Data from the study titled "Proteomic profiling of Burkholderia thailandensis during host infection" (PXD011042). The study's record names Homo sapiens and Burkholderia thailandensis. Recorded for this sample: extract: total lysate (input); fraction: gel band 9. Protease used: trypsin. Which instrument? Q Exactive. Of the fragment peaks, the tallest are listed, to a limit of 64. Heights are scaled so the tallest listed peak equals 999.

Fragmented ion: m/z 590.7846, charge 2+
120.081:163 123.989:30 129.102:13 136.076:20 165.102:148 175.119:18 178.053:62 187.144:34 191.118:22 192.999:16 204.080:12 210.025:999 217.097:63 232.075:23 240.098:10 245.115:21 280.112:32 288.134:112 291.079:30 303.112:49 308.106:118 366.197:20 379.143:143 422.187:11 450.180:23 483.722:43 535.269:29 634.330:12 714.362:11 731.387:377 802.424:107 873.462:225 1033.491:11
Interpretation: FC[Carbamidomethyl]AAPVTVC[Carbamidomethyl]R (confidence 99%)
Formula: C50H81N15O14S2 | Theoretical neutral mass: 1179.5529 Da | Precursor error: +1.5 ppm | Matched intensity: 46% | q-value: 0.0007 | Protein match: Arginine biosynthesis bifunctional protein ArgJ (argJ, A0AAW9CZL9) | Measured neutral mass: 1179.555 Da | Residues whose order the peaks leave open: T7-C9
Annotation: F immonium = 120.081, y(1) = 175.119, internal C[Carbamidomethyl]A-CO = 204.080, internal C[Carbamidomethyl]A = 232.075, a(2) = 280.112, internal C[Carbamidomethyl]AA = 303.112, b(2) = 308.106, y(6)²⁺ = 366.197, b(3) = 379.143, a(4) = 422.187, b(4) = 450.180, y(4) = 535.269, y(5) = 634.330, y(6)-NH3 = 714.362, y(6) = 731.387, y(7) = 802.424, y(8) = 873.462, y(9) = 1033.491